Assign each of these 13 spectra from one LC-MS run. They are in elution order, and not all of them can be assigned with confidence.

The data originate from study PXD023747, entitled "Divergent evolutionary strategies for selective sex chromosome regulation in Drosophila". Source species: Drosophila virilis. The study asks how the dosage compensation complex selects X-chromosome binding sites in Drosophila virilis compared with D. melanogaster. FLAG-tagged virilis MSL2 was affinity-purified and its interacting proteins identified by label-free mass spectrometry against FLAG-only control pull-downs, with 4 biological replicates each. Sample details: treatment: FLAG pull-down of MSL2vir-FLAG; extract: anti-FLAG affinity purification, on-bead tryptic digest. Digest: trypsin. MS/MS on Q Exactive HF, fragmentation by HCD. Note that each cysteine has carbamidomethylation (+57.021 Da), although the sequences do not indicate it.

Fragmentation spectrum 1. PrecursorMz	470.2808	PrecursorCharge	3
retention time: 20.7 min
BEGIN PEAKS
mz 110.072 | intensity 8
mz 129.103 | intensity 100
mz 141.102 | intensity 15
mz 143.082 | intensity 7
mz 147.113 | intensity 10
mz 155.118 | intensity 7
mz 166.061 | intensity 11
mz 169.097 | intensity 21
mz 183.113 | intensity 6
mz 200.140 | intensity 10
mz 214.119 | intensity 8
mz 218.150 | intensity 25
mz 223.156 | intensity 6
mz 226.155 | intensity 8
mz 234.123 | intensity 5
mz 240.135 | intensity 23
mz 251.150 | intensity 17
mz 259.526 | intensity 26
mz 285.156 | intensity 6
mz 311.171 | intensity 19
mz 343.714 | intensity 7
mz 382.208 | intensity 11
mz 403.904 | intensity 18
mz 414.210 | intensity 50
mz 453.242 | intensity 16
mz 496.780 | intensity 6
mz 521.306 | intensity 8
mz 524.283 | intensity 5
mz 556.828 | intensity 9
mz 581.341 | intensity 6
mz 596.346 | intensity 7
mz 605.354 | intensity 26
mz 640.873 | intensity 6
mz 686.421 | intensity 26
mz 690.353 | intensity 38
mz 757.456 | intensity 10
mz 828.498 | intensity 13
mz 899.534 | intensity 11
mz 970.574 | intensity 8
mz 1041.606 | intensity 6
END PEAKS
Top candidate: PAAAKPAAAKDAAKK
Confidence: 0.75
Also possible: KPAAAKPAAAKDAAK 0.15
Different peptides fit this precursor.
Peak annotations for the first candidate:
  147.113 y1
  970.574 y10
  169.097 b2
  240.135 b3
  311.171 b4
  496.780 b11++
  129.103 y1-H2O
  141.102 a2

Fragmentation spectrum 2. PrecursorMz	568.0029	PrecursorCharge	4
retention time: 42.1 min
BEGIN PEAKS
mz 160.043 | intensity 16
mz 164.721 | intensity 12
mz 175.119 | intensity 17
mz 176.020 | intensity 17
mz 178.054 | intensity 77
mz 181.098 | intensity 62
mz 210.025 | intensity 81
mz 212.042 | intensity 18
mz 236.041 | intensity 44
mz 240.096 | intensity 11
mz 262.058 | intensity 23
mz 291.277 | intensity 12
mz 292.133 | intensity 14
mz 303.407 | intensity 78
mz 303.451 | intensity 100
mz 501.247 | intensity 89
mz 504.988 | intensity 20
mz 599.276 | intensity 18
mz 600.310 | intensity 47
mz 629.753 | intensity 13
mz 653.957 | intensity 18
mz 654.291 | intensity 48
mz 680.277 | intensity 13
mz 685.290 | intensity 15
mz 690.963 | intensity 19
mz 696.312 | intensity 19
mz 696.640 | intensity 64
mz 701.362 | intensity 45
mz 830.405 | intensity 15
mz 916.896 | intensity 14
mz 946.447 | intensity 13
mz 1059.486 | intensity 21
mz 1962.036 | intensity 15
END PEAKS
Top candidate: YQQQSHYHHNDETVYYR with an M+1 precursor
Confidence: 0.90
Molecular formula: C100H134N30O32 | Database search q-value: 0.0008 | Protein's organism: Drosophila virilis
Peak annotations:
  175.119 y1
  501.247 y3
  600.310 y4
  701.362 y5
  830.405 y6
  1059.486 y8
  292.133 b2

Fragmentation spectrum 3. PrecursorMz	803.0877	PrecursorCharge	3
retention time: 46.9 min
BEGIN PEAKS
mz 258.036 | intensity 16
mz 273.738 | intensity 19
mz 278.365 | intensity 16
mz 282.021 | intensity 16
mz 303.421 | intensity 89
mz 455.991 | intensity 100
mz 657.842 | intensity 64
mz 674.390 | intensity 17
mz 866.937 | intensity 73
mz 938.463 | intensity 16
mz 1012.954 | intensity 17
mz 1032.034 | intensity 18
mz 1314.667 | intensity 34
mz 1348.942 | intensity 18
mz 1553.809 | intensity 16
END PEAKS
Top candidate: SKKSTAAPPSHPPTQQMVDASIK with an M+1 precursor
Confidence: 0.60
Also possible: anything else 0.40
Peak annotations:
  1314.667 y12
  657.842 y12++
  866.937 y16++
  1032.034 y20++
  674.390 b7

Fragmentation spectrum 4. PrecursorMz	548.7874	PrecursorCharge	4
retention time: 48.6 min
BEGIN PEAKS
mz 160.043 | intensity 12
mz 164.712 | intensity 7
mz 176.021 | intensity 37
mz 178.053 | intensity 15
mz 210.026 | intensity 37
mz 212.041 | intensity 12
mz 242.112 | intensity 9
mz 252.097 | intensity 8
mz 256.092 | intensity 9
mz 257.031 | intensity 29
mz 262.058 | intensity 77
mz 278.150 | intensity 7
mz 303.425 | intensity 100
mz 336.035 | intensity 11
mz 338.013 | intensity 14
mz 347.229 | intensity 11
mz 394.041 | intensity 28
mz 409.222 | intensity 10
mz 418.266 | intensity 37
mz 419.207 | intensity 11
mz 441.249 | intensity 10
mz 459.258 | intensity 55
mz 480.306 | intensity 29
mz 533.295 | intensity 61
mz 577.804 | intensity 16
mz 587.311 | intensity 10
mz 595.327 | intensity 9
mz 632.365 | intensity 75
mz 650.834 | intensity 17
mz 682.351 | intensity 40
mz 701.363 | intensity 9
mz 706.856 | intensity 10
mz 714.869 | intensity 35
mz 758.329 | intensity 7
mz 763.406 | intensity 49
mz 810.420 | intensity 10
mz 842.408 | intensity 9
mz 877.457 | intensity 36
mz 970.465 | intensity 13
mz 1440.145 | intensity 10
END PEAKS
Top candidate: KSTAAPPSHPPTQQMVDASIK with an M+1 precursor
Confidence: 0.90
Molecular formula: C94H155N27O31S | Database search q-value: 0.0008
Peak annotations:
  347.229 y3
  418.266 y4
  533.295 y5
  632.365 y6
  763.406 y7
  459.258 b5
  877.457 b9
  650.834 b13++
  714.869 b14++
  682.351 b20+++
  441.249 b5-H2O
  577.804 b12-H2O++
  419.207 int(PPSH)

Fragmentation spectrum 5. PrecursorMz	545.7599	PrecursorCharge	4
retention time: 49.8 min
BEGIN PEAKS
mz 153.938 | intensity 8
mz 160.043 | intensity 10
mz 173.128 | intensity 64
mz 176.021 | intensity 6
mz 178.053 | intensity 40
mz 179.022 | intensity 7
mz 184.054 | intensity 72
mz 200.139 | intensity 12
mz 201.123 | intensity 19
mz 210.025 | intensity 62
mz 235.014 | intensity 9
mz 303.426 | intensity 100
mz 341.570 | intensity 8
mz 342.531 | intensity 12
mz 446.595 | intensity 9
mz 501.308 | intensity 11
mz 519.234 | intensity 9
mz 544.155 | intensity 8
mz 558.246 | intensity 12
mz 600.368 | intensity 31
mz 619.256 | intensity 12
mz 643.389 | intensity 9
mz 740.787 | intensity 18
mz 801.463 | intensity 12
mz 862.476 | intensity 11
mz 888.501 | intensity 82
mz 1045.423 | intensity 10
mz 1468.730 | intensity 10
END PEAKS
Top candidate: SKTLAVVNEMCEMKHCNK with an M+1 precursor
Confidence: 0.90
Molecular formula: C88H151N27O29S4 | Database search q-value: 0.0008 | Protein's organism: Drosophila virilis
Peak annotations:
  558.246 y4
  619.256 y9++
  740.787 y11++
  501.308 b5
  600.368 b6

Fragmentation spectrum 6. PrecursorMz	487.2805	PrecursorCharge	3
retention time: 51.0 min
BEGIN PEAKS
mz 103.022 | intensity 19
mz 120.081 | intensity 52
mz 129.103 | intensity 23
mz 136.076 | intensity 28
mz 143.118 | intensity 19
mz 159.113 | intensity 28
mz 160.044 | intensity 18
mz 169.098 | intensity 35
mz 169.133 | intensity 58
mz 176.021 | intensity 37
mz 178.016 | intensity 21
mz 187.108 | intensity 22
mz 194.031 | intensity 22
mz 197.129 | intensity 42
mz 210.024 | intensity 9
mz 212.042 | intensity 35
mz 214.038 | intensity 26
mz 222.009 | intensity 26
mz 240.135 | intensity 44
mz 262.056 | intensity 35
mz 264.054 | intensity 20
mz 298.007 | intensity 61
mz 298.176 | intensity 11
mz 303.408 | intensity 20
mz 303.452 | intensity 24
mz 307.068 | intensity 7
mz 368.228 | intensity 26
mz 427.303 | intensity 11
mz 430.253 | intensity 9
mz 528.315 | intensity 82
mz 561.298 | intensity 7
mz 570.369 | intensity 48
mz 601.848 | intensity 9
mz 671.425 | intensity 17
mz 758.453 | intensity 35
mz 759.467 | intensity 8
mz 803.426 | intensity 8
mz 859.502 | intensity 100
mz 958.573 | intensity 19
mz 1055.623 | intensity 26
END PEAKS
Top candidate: VSAFPVTSTPVKAR
Confidence: 0.99
Molecular formula: C66H110N18O19 | Precursor error: +0.1 ppm | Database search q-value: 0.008
Peak annotations:
  570.369 y5
  671.425 y6
  758.453 y7
  859.502 y8
  430.253 y8++
  958.573 y9
  1055.623 y10
  528.315 y10++
  601.848 y11++
  187.108 b2
  169.098 b2-H2O
  240.135 b3-H2O
  159.113 a2
  169.133 int(PV-CO)
  197.129 int(PV)
  298.176 int(PVT)
  120.081 imm F

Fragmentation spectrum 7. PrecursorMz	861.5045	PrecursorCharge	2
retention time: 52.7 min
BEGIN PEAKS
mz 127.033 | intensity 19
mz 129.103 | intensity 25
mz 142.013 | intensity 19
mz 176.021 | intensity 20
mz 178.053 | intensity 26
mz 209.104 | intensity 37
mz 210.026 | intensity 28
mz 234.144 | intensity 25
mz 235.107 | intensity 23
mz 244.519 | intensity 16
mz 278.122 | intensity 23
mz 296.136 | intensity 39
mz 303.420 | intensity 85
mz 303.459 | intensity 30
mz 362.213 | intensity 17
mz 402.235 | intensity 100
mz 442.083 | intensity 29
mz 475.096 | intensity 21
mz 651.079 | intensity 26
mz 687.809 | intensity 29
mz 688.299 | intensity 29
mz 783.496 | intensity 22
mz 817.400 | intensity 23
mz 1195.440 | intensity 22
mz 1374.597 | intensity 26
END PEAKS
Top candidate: AHSIQIIKVESIPASK with an M+1 precursor
Confidence: 0.85
Also possible: anything else 0.15
Molecular formula: C77H133N21O23 | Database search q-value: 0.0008 | Protein's organism: Drosophila virilis
Peak annotations:
  234.144 y2
  402.235 y4
  209.104 b2
  296.136 b3
  129.103 y1-H2O
  278.122 b3-H2O

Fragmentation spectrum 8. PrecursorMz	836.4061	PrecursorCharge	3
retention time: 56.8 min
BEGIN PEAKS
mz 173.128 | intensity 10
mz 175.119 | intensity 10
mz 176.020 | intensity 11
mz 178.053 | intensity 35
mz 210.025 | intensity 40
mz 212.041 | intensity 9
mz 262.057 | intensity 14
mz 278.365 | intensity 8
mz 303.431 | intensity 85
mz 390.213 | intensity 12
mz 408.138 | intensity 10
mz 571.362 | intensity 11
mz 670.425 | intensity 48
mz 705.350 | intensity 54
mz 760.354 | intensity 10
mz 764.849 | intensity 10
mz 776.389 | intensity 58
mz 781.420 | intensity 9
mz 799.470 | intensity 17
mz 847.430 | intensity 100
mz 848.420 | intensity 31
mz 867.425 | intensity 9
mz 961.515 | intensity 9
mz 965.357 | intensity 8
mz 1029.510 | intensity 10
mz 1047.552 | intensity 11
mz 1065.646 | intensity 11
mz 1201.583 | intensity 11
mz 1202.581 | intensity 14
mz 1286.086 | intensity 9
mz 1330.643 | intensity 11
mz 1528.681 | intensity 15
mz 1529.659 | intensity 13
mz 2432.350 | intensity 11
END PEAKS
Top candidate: RLTSLVEDDGDEESIAASEVSQR with an M+1 precursor
Confidence: 0.99
Molecular formula: C101H168N30O44 | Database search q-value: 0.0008 | Protein's organism: Drosophila virilis
Peak annotations:
  175.119 y1
  390.213 y3
  705.350 y6
  776.389 y7
  847.430 y8
  1047.552 y10
  571.362 b5
  670.425 b6
  799.470 b7
  1029.510 b9
  1201.583 b11
  1528.681 b14-H2O
  1529.659 b14-NH3
  764.849 b14-H2O++
  1202.581 b11 M+1

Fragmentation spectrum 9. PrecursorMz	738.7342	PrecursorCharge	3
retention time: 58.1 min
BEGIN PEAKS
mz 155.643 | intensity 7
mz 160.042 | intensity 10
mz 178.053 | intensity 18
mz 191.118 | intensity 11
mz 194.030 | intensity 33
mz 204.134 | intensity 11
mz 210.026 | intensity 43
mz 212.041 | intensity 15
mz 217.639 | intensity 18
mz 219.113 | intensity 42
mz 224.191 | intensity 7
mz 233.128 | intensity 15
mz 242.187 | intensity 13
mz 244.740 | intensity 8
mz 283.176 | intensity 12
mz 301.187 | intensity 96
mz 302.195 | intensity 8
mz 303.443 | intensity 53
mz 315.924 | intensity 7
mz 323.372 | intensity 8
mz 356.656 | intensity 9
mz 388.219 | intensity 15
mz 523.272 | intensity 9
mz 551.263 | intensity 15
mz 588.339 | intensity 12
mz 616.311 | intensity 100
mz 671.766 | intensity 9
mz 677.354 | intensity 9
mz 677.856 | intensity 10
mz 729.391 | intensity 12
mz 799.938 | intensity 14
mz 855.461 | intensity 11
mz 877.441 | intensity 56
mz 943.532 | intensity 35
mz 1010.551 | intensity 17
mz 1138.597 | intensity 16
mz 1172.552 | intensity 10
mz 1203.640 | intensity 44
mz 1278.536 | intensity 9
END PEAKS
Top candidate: FAIKPQSTHPYTLIPMSPGK with an M+1 precursor
Confidence: 0.90
Molecular formula: C103H161N25O27S | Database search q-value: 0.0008 | Protein's organism: Drosophila virilis
Peak annotations:
  204.134 y2
  301.187 y3
  388.219 y4
  616.311 y6
  729.391 y7
  943.532 y9
  1203.640 y11
  877.441 y16++
  219.113 b2
  1010.551 b9
  283.176 y3-H2O
  855.461 b8-H2O
  677.354 b12-H2O++
  191.118 a2
  242.187 int(IK)
  588.339 int(PYTLI)
  677.856 b12-H2O++ M+1

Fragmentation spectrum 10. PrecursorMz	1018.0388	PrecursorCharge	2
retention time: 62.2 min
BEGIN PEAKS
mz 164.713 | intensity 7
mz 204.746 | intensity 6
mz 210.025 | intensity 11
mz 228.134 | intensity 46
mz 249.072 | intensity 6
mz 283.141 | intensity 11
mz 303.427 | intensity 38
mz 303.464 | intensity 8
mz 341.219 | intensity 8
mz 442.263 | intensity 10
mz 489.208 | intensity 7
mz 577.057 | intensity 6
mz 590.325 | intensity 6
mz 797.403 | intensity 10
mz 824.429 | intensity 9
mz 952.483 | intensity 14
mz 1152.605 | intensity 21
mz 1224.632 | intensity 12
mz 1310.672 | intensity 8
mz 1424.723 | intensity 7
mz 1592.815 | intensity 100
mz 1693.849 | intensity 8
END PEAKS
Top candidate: LNITPANSATVQSFSQSLR with an M+1 precursor
Confidence: 0.99
Molecular formula: C87H144N26O30 | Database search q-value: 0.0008 | Protein's organism: Drosophila virilis
Peak annotations:
  590.325 y5
  824.429 y7
  952.483 y8
  1152.605 y10
  1310.672 y12
  1424.723 y13
  1592.815 y15
  1693.849 y16
  228.134 b2
  341.219 b3
  442.263 b4
  283.141 int(PAN)

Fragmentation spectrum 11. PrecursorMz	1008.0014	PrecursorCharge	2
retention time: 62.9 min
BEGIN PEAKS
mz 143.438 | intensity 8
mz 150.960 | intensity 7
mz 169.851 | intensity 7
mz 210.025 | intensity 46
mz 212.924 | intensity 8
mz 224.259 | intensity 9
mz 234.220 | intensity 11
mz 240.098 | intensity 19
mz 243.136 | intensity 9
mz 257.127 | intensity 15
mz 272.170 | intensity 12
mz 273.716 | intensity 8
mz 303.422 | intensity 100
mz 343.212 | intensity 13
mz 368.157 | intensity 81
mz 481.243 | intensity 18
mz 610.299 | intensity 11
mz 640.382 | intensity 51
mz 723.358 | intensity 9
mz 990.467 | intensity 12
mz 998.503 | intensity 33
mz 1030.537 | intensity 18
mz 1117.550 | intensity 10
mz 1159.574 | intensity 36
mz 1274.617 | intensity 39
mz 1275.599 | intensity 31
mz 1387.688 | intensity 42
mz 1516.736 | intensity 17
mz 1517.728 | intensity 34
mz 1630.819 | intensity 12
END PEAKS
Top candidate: QQQLELDEENFPSLAPR with an M+1 precursor
Confidence: 0.99
Molecular formula: C87H136N24O31 | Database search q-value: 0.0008 | Protein's organism: Drosophila virilis
Peak annotations:
  272.170 y2
  343.212 y3
  640.382 y6
  1030.537 y9
  1159.574 y10
  1274.617 y11
  1387.688 y12
  1516.736 y13
  257.127 b2
  240.098 b2-NH3
  368.157 b3-NH3
  481.243 b4-NH3
  610.299 b5-NH3
  723.358 b6-NH3
  998.503 prec-H2O++
  243.136 int(LE)
  1517.728 y13 M+1

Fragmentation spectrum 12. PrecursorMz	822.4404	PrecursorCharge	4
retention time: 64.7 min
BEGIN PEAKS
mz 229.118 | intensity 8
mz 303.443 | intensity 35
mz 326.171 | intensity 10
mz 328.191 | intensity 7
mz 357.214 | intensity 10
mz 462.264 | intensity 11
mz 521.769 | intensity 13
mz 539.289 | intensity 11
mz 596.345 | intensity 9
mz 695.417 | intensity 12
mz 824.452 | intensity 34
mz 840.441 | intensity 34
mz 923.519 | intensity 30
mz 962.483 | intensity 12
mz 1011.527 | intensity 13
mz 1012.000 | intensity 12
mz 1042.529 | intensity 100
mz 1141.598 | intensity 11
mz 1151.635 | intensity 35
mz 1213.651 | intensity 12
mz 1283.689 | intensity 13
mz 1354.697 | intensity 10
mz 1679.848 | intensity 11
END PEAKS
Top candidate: KVEPAAVEVIDLVNEPEVAAAVPNTPNSERK with an M+1 precursor
Confidence: 0.85
Also possible: KVEPAAVEVIDLVN[+0.9840]EPEVAAAVPNTPNSERK 0.05
The extra dalton could be deamidation or an isotope peak.
Molecular formula: C143H237N39O49 | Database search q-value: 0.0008 | Protein's organism: Drosophila virilis
Peak annotations for the first candidate:
  1042.529 y9
  521.769 y9++
  1141.598 y10
  840.441 y16++
  1011.527 y19++
  357.214 b3
  596.345 b6
  695.417 b7
  824.452 b8
  923.519 b9
  462.264 b9++
  1151.635 b11
  229.118 int(VE)
  326.171 int(VEP)

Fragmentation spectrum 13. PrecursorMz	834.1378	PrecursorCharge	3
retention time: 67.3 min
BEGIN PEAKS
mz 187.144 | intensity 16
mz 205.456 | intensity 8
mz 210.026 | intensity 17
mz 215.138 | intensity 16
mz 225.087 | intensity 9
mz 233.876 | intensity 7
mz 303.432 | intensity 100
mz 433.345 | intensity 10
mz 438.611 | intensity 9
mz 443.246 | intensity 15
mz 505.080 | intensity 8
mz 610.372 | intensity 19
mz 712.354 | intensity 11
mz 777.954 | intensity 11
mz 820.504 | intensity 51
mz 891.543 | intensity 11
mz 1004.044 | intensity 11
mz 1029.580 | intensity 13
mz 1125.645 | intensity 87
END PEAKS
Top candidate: LTIDLNYLNWKPHAPLPPLQR with an M+1 precursor
Confidence: 0.85
Also possible: anything else 0.15
Molecular formula: C118H183N31O29 | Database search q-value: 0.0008 | Protein's organism: Drosophila virilis
Peak annotations:
  610.372 y5
  820.504 y7
  891.543 y8
  1125.645 y10
  215.138 b2
  443.246 b4
  187.144 a2